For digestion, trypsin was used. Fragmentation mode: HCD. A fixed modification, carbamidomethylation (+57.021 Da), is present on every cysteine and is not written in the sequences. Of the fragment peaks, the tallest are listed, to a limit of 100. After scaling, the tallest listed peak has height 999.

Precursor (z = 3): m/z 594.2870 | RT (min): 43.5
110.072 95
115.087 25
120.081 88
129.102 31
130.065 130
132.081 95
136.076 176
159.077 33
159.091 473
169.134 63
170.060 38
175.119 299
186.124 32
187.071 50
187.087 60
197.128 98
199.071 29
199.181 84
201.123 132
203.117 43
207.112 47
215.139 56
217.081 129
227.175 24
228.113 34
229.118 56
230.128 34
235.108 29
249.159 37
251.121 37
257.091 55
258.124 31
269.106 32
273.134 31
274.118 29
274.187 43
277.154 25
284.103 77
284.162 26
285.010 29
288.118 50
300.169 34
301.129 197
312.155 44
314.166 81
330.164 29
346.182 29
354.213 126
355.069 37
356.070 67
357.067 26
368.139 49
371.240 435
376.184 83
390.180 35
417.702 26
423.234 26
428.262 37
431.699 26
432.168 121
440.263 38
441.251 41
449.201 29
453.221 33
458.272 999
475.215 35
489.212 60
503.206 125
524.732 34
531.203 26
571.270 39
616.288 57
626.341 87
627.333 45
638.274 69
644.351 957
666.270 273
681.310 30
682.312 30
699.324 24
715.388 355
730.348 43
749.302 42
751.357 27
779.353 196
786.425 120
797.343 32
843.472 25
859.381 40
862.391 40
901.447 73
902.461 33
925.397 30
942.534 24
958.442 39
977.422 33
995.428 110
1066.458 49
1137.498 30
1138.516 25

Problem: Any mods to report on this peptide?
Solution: No modification to report.

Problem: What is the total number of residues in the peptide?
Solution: The peptide is 15 residues long.

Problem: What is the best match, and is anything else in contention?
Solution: YHMAYLTDAAWSPVR (very strong)

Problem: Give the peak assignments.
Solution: 175.119 y1, 274.187 y2, 371.240 y3, 186.124 y3++, 458.272 y4, 644.351 y5, 715.388 y6, 786.425 y7, 901.447 y8, 301.129 b2, 432.168 b3, 503.206 b4, 666.270 b5, 779.353 b6, 390.180 b6++, 995.428 b8, 1066.458 b9, 1137.498 b10, 354.213 y3-NH3, 440.263 y4-H2O, 626.341 y5-H2O, 314.166 y5-NH3++, 862.391 b7-H2O, 431.699 b7-H2O++, 977.422 b8-H2O, 489.212 b8-H2O++, 524.732 b9-H2O++, 273.134 a2, 475.215 a4, 638.274 a5, 751.357 a6, 159.077 internal DA-CO, 169.134 internal PV-CO, 187.071 internal DA, 197.128 internal PV, 199.071 internal TD-H2O, 207.112 internal AY-CO, 215.139 internal LT, 217.081 internal TD, 230.128 internal AW-CO, 235.108 internal AY, 249.159 internal YL-CO, 258.124 internal AW, 269.106 internal HM, 274.118 internal WS, 277.154 internal YL, 284.162 internal SPV, 288.118 internal TDA, 312.155 internal LTD-H2O, 330.164 internal LTD, 110.072 immonium H, 136.076 immonium Y, 159.091 immonium W